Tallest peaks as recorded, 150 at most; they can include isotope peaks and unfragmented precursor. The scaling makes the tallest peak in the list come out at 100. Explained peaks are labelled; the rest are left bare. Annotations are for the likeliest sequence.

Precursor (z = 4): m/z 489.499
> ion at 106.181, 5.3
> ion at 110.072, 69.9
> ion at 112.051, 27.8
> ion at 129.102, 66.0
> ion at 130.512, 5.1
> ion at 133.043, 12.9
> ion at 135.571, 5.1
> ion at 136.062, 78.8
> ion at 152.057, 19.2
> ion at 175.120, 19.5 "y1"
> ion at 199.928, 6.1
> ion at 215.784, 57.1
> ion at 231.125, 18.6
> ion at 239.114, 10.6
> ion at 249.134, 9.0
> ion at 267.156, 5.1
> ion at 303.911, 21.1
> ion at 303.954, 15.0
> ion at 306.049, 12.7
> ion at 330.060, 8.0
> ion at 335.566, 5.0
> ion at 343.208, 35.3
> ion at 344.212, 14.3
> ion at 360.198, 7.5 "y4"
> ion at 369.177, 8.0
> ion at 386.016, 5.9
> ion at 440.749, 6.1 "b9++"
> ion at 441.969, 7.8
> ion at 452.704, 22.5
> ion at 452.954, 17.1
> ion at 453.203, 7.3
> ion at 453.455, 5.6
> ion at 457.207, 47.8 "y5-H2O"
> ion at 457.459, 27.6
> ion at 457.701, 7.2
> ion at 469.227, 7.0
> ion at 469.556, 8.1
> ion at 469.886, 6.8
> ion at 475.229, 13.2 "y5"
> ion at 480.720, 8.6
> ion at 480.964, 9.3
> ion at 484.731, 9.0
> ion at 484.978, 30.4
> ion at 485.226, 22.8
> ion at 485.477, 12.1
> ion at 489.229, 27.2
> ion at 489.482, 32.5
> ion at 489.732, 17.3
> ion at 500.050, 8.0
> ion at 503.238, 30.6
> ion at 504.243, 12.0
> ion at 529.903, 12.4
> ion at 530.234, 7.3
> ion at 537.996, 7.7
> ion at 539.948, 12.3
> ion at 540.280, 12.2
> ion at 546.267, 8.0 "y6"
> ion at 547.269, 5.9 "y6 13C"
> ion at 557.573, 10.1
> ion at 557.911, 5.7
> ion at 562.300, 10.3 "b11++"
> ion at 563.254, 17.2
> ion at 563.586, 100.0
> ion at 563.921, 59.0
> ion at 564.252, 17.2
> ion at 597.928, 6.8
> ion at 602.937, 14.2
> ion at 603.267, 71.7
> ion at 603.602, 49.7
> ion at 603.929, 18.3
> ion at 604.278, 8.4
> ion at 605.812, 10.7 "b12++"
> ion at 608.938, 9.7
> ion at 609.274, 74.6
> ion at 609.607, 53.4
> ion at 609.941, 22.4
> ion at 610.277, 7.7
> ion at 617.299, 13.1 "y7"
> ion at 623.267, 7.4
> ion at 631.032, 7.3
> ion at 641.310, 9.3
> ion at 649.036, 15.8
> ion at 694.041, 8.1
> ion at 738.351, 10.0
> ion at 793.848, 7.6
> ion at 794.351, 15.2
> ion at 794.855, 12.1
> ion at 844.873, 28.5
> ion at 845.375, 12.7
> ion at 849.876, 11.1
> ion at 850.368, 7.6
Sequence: KPTRPAAASQDSQAADGAGR (0.90)
Formula: C78H131N29O30
Calculated monoisotopic mass: 1953.9617 Da
Matched intensity: 8%
Backbone bonds with an ion: 8 of 19
Species: Mus musculus
Observed mass: 1953.967 Da

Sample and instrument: The biological source of the sample is Mus musculus. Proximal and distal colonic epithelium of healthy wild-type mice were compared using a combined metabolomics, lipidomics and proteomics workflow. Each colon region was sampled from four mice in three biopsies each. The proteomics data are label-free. Sample details: genotype: wild type; health: healthy. Proteins were cut into peptides with trypsin. Spectra were recorded on Q Exactive HF-X using HCD fragmentation.